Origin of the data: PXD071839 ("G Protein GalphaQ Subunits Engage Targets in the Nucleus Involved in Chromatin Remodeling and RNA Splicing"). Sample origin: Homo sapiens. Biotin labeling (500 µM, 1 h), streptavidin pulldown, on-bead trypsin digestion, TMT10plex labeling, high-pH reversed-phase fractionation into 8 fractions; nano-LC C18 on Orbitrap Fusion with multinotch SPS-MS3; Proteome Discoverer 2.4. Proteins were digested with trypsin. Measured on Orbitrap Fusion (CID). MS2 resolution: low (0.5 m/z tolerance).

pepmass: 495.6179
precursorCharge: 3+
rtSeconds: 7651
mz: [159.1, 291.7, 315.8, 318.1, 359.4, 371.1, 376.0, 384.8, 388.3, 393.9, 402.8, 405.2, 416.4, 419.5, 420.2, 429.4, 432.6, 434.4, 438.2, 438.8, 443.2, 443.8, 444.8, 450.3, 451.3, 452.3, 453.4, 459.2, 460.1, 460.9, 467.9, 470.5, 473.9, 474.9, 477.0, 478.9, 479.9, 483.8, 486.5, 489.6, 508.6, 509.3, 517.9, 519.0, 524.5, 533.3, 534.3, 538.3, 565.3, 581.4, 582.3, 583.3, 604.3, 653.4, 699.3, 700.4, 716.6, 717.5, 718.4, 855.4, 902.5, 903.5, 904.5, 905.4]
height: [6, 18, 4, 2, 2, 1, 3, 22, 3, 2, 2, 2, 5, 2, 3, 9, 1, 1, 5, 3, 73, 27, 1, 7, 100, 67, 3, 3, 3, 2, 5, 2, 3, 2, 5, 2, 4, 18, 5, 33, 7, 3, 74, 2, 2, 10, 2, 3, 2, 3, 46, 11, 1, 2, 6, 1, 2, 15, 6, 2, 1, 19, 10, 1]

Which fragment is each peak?
- 451.3: y(1) +K[TMTpro]
- 582.3: y(2) +M
- 291.7: y(2)^2
- 384.8: y(3)^2 +W
- 477.0: y(5)^2 +PS
- 420.2: b(1) +[TMTpro]-D
- 717.5: b(4) +LPS
- 903.5: b(5) +W
- 517.9: b(6)^2 +M
- 443.2: b(5)-H2O^2
- 533.3: b(2) or y(6)^2
- 489.6: prec-H2O^3
- 159.1: immonium W
- 583.3: y(2) iso1
- 718.4: b(4) iso1
- 904.5: b(5) iso1

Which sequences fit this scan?
[TMTpro]-DLPSWMK[TMTpro]
Conf.: 99%

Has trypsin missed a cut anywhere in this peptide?
The peptide contains none.